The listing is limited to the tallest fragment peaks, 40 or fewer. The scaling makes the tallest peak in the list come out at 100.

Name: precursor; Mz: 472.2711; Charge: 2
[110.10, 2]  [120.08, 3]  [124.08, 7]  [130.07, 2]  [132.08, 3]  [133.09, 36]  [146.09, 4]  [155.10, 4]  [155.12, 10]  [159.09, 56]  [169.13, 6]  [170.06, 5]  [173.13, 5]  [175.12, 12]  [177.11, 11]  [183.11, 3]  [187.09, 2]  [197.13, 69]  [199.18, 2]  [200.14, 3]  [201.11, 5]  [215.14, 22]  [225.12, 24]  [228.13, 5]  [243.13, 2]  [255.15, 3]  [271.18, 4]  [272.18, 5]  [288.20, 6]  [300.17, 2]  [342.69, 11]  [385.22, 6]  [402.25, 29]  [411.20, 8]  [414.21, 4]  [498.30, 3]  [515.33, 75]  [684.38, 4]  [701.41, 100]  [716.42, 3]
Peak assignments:
y1 +R 175.12
y2 +I 288.20
y3 +N 402.25
y4 +L 515.33
y5 +W 701.41
b2 +[Acetyl]-SL 243.13
y2-NH3 271.18
y3-NH3 385.22
y4-NH3 498.30
y5-NH3 684.38
y5-NH3++ 342.69
b2-H2O 225.12
b3-H2O 411.20
a2 215.14
int LN-CO 200.14
int LN 228.13
int LW-CO 272.18
int LW 300.17
int WLN 414.21
immonium W 159.09
Call: [Acetyl]-SLWLNIR
Probability: 95%
Modifications: acetylation on the N-terminus
Chemical formula: C44H70N12O11
Mass error: -1.1 ppm
Cleavages seen: 5 of 6
Precursor neutral mass: 942.528 Da
Residues the ladder does not order: S1-L2

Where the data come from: The sample was prepared from Homo sapiens. The digestion used trypsin. Fragmentation mode: HCD.